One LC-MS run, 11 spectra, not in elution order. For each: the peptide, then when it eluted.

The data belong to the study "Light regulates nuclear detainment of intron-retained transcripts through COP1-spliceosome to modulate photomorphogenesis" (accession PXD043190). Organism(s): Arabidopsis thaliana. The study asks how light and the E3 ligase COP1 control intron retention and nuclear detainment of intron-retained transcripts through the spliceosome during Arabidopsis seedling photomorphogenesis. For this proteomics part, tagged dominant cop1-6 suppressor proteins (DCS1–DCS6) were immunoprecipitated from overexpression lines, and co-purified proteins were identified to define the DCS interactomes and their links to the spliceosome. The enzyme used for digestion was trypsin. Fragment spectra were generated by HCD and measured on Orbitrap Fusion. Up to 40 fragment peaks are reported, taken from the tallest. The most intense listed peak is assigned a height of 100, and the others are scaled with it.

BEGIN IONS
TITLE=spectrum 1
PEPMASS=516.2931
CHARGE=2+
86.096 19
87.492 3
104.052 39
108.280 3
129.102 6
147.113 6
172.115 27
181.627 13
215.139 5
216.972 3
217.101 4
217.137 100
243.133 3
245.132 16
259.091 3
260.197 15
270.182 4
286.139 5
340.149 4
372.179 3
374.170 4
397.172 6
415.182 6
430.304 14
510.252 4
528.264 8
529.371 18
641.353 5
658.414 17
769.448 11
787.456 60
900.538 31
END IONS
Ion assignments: y1+ +K at 147.113 | y2+ +L at 260.197 | y4+ +GI at 430.304 | y5+ +V at 529.371 | y6+ +E at 658.414 | y7+ +E at 787.456 | y8+ +L at 900.538 | b2+ +ML at 245.132 | b3+ +E at 374.170 | y1-H2O+ at 129.102 | y7-H2O+ at 769.448 | a2+ at 217.137 | int(LE-CO) at 215.139 | int(LE) at 243.133 | int(EE) at 259.091 | int(VGI) at 270.182 | int(EVG) at 286.139 | int(LEE) at 372.179 | int(EEVG) at 415.182 | L/I immonium at 86.096 | M immonium at 104.052
Candidates:
  MLEEVGILK, 0.99
RT (min): 72.5

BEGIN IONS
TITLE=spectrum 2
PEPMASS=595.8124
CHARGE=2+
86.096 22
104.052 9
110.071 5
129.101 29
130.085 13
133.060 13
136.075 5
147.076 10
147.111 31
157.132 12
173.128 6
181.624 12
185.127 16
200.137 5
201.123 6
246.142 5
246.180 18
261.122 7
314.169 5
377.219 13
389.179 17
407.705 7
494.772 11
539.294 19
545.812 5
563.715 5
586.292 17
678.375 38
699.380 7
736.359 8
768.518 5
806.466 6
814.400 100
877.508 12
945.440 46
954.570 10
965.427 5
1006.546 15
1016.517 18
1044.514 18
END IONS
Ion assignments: y1+ +K at 147.111 | y2+ +V at 246.180 | y3+ +M at 377.219 | b5+ at 586.292 | b6+ +L at 699.380 | b7+ +D at 814.400 | b7++ at 407.705 | b8+ +M at 945.440 | b9+ +V at 1044.514 | y1-H2O+ at 129.101 | y1-NH3+ at 130.085 | a9+ at 1016.517 | int(SI-CO) at 173.128 | int(SI) at 201.123 | L/I immonium at 86.096 | M immonium at 104.052
Candidates:
  NRDSILDMVK, 0.99
RT (min): 59.5

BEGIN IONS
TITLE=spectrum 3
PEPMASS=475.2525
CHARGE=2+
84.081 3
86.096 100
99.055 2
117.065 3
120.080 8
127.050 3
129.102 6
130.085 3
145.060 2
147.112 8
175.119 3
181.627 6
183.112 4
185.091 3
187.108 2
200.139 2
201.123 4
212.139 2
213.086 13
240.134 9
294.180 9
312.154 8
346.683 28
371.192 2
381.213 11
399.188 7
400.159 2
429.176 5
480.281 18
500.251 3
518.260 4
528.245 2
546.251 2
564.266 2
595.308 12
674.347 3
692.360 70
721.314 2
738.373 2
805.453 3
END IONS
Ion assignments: y1+ +K at 147.112 | y2+ +F at 294.180 | y3+ +S at 381.213 | y4+ +V at 480.281 | y5+ +D at 595.308 | y6+ +P at 692.360 | y6++ at 346.683 | b2+ +GS at 145.060 | y1-H2O+ at 129.102 | y1-NH3+ at 130.085 | y6-H2O+ at 674.347 | b2-H2O+ at 127.050 | b3-H2O+ at 240.134 | a2+ at 117.065 | int(SI-H2O) at 183.112 | int(PD-CO) at 185.091 | int(VS) at 187.108 | int(SI) at 201.123 | int(PD) at 213.086 | int(PDV) at 312.154 | int(PDVS) at 399.188 | int(PDVSF) at 546.251 | K-NH3 immonium at 84.081 | L/I immonium at 86.096 | F immonium at 120.080
Candidates:
  GSIPDVSFK, 0.99
RT (min): 58.5

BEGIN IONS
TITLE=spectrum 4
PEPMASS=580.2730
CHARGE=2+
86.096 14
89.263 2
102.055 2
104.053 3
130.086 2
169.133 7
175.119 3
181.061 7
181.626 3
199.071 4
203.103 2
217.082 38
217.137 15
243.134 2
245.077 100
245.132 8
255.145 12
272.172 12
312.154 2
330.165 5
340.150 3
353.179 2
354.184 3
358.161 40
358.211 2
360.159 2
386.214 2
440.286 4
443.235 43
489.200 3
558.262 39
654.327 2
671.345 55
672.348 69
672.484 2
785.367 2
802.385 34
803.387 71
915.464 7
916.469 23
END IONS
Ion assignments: y1+ +R at 175.119 | y2+ +P at 272.172 | y3+ +N at 386.214 | y4+ +G at 443.235 | y5+ +D at 558.262 | y6+ +L at 671.345 | y7+ +M at 802.385 | y8+ +L at 915.464 | b2+ +DE at 245.077 | b3+ +L at 358.161 | b4+ +M at 489.200 | y2-NH3+ at 255.145 | y6-NH3+ at 654.327 | y7-NH3+ at 785.367 | b3-H2O+ at 340.150 | a2+ at 217.082 | a3+ at 330.165 | int(LM-CO) at 217.137 | int(EL) at 243.134 | int(LM) at 245.132 | int(MLD) at 360.159 | L/I immonium at 86.096 | E immonium at 102.055 | M immonium at 104.053
Candidates:
  DELMLDGNPR, 0.99
RT (min): 51.4

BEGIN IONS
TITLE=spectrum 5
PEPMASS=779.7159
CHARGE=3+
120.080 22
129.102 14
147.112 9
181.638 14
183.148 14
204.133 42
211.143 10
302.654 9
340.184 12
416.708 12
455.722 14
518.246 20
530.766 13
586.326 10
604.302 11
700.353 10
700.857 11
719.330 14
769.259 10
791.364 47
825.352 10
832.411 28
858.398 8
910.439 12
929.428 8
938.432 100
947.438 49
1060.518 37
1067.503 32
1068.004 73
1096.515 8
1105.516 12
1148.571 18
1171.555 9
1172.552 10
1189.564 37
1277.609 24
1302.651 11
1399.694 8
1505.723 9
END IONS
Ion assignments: y1+ +K at 147.112 | y2+ +G at 204.133 | y5+ +RED at 604.302 | y5++ at 302.654 | y6+ +D at 719.330 | y7+ +L at 832.411 | y7++ at 416.708 | y8+ +D at 947.438 | y9+ +L at 1060.518 | y9++ at 530.766 | y10+ +E at 1189.564 | y11+ +L at 1302.651 | y12+ +P at 1399.694 | y12++ at 700.353 | b6+ at 791.364 | b7+ +F at 938.432 | b8++ +P at 518.246 | b9+ +L at 1148.571 | b10+ +E at 1277.609 | b12+ +LD at 1505.723 | b17++ at 1067.503 | y1-H2O+ at 129.102 | y8-H2O+ at 929.428 | y10-H2O+ at 1171.555 | a7+ at 910.439 | int(PL-CO) at 183.148 | int(PL) at 211.143 | int(PLE) at 340.184 | F immonium at 120.080 | y12++ M+1 at 700.857 | b17++ M+1 at 1068.004 | y10-H2O+ M+1 at 1172.552
Candidates:
  INDRYEFPLELDLDREDGK, 0.99
RT (min): 91.8

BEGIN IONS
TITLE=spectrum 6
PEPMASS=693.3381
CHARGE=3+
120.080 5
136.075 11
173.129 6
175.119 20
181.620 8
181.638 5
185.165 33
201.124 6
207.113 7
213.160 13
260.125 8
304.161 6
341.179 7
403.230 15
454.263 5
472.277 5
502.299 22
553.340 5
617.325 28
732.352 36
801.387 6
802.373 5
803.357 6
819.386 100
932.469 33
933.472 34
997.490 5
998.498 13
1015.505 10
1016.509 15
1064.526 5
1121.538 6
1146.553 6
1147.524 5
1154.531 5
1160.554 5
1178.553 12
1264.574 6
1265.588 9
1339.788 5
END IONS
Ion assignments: y1+ +R at 175.119 | y2+ +E at 304.161 | y3+ +V at 403.230 | y4+ +V at 502.299 | y5+ +D at 617.325 | y6+ +D at 732.352 | y7+ +S at 819.386 | y8+ +L at 932.469 | y12+ at 1264.574 | b2+ +LV at 213.160 | b5+ +TGT at 472.277 | b11+ at 1015.505 | b12+ +M at 1146.553 | b5-H2O+ at 454.263 | b6-H2O+ at 553.340 | b11-H2O+ at 997.490 | a2+ at 185.165 | int(VT-CO) at 173.129 | int(VT) at 201.124 | int(TGT) at 260.125 | y8+ M+1 at 933.472 | y12+ M+1 at 1265.588
Candidates:
  LVTGTVDQSGGMLSDDVVER, 0.99
RT (min): 78.3

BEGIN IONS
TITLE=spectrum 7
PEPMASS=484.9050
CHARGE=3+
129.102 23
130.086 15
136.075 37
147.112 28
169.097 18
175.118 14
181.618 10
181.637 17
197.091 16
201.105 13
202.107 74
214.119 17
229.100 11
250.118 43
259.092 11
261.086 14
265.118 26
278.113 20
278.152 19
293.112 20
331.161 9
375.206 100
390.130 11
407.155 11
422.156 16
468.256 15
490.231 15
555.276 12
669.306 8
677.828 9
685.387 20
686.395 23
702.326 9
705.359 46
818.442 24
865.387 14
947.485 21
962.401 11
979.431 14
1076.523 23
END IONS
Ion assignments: y1+ +K at 147.112 | y2+ +M at 278.152 | y3+ +P at 375.206 | y4+ +D at 490.231 | y6+ +SK at 705.359 | y7+ +I at 818.442 | y8+ +E at 947.485 | y9+ +E at 1076.523 | b2+ +VN at 214.119 | y1-H2O+ at 129.102 | y1-NH3+ at 130.086 | b2-NH3+ at 197.091 | int(PM-CO) at 201.105 | int(PM) at 229.100 | int(NY-CO) at 250.118 | int(EE) at 259.092 | int(YE-CO) at 265.118 | int(NY) at 278.113 | int(YE) at 293.112 | int(SKD) at 331.161 | int(NYE) at 407.155 | int(YEE) at 422.156 | Y immonium at 136.075
Candidates:
  VNYEEISKDPMK, 0.99
RT (min): 45.6

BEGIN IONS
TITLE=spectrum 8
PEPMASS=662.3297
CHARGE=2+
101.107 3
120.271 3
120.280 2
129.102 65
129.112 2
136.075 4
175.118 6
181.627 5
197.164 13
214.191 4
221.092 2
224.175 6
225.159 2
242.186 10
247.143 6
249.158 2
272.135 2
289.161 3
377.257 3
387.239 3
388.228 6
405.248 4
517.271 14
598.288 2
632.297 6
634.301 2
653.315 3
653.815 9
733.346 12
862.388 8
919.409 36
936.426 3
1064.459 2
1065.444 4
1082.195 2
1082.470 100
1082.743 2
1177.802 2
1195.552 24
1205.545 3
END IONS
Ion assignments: y1+ +R at 175.118 | y2+ +N at 289.161 | y3+ +V at 388.228 | y4+ +E at 517.271 | y5+ +D at 632.297 | y6+ +T at 733.346 | y7+ +E at 862.388 | y8+ +G at 919.409 | y9+ +Y at 1082.470 | y10+ +I at 1195.552 | b2+ +KI at 242.186 | b3+ +Y at 405.248 | b8+ at 936.426 | y2-NH3+ at 272.135 | y9-H2O+ at 1064.459 | y9-NH3+ at 1065.444 | b2-H2O+ at 224.175 | b2-NH3+ at 225.159 | b3-H2O+ at 387.239 | a1+ at 101.107 | a2+ at 214.191 | a3+ at 377.257 | parent-NH3++ at 653.815 | int(YG) at 221.092 | R immonium at 129.112 | Y immonium at 136.075
Candidates:
  KIYGETDEVNR, 0.99
RT (min): 22.6

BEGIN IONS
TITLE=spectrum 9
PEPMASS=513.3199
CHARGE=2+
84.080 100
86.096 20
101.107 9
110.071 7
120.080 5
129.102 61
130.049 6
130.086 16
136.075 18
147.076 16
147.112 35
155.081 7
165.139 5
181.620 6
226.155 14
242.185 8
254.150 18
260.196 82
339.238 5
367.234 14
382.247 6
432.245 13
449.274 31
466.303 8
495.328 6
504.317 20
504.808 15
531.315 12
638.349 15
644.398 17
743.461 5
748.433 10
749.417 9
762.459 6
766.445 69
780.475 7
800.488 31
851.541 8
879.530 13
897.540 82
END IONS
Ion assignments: y1+ +K at 147.112 | y2+ +L at 260.196 | y4+ +GD at 432.245 | y5+ +V at 531.315 | y6+ +L at 644.398 | y7+ +V at 743.461 | y8+ +G at 800.488 | y9+ +P at 897.540 | y9++ at 449.274 | b2+ +KP at 226.155 | b4+ +GV at 382.247 | b5+ +L at 495.328 | b8+ +VGD at 766.445 | b9+ +L at 879.530 | y1-H2O+ at 129.102 | y1-NH3+ at 130.086 | y2-H2O+ at 242.185 | b8-H2O+ at 748.433 | b8-NH3+ at 749.417 | a1+ at 101.107 | parent-H2O++ at 504.317 | parent-NH3++ at 504.808 | int(PG) at 155.081 | int(PGV) at 254.150 | int(PGVL) at 367.234 | int(PGVLV) at 466.303 | K-NH3 immonium at 84.080 | L/I immonium at 86.096
Candidates:
  KPGVLVGDLK, 0.99
RT (min): 36.4

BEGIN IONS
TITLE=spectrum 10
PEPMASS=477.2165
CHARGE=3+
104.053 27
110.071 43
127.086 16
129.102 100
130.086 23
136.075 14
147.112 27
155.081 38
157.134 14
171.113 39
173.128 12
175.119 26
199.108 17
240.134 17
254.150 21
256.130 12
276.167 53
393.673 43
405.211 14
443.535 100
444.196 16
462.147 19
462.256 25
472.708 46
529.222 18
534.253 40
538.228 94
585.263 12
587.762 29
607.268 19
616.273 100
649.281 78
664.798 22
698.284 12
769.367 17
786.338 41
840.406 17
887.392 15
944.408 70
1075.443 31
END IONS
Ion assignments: y1+ +R at 175.119 | y2+ +T at 276.167 | y3+ +E at 405.211 | y4+ +E at 534.253 | y5+ +D at 649.281 | y6+ +H at 786.338 | y6++ at 393.673 | y7+ +T at 887.392 | y7++ at 444.196 | y8+ +G at 944.408 | y8++ at 472.708 | y9+ +M at 1075.443 | y9++ at 538.228 | y10++ +V at 587.762 | y11++ +G at 616.273 | y12++ +P at 664.798 | y12+++ at 443.535 | b2+ +TP at 199.108 | b3+ +G at 256.130 | y9-H2O++ at 529.222 | y11-H2O++ at 607.268 | a2+ at 171.113 | int(PG-CO) at 127.086 | int(PG) at 155.081 | int(PGV) at 254.150 | M immonium at 104.053 | H immonium at 110.071
Candidates:
  TPGVMGTHDEETR, 0.99
RT (min): 21.8

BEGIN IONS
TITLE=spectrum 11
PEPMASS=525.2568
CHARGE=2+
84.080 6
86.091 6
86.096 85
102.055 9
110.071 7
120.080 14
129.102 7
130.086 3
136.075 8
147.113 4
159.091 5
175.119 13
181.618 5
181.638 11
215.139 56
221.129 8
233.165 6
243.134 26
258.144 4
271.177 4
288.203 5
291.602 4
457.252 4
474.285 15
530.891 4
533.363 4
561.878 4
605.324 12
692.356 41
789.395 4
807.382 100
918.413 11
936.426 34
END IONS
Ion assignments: y1+ +R at 175.119 | y2+ +L at 288.203 | y3+ +W at 474.285 | y4+ +M at 605.324 | y5+ +S at 692.356 | y6+ +D at 807.382 | y7+ +E at 936.426 | b2+ +LE at 243.134 | y2-NH3+ at 271.177 | y3-NH3+ at 457.252 | y7-H2O+ at 918.413 | a2+ at 215.139 | L/I immonium at 86.096 | E immonium at 102.055 | W immonium at 159.091
Candidates:
  LEDSMWLR, 0.99
RT (min): 68.6